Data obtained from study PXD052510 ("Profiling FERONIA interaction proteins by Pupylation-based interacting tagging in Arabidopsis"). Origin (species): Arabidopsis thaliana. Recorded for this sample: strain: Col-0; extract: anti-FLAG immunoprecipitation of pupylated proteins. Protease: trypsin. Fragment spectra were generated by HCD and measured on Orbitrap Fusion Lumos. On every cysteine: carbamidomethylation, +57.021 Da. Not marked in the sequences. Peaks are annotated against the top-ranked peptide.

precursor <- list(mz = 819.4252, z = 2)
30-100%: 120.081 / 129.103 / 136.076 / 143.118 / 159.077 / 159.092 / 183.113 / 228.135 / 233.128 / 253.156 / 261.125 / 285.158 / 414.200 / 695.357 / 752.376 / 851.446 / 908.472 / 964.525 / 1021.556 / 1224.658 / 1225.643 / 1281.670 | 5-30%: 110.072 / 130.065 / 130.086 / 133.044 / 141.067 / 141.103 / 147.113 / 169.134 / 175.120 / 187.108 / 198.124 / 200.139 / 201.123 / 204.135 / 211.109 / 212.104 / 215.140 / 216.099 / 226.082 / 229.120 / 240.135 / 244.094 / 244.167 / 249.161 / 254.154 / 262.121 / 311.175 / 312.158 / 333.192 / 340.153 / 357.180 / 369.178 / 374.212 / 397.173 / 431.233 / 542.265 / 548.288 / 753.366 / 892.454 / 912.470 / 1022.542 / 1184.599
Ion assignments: none
Suggested sequence: unknown